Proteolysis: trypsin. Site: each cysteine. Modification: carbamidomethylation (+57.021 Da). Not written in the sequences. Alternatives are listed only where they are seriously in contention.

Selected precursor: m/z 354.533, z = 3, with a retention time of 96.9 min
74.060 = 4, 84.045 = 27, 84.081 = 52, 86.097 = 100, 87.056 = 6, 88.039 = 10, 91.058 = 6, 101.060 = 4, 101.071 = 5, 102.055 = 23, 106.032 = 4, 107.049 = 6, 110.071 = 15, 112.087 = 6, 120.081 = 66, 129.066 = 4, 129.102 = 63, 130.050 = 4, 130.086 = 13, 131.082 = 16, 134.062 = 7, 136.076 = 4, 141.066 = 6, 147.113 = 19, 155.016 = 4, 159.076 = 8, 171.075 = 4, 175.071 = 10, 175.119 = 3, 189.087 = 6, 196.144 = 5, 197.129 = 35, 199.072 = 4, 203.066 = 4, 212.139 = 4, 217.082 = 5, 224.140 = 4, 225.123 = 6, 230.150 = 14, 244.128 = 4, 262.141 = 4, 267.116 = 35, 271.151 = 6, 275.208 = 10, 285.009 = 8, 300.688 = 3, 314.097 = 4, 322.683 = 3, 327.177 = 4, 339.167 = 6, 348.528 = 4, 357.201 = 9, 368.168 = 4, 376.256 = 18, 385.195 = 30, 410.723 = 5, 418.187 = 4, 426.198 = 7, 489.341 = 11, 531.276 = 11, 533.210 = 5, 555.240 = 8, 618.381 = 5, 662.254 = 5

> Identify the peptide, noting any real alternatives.
QLDSEITKK
Certainty: 99%

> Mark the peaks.
y1+ +K = 147.113, y1++ = 74.060, y2+ +K = 275.208, y3+ +T = 376.256, y4+ +I = 489.341, y5+ +E = 618.381, y7++ +DS = 410.723, y1-H2O+ = 129.102, y1-NH3+ = 130.086, y5-H2O++ = 300.688, b2-H2O+ = 224.140, b2-NH3+ = 225.123, b3-H2O+ = 339.167, b4-H2O+ = 426.198, b5-H2O+ = 555.240, a1+ = 101.071, p-H2O+++ = 348.528, immonium E-H2O = 84.045, immonium K-NH3 = 84.081, immonium L/I = 86.097, immonium D = 88.039, immonium E = 102.055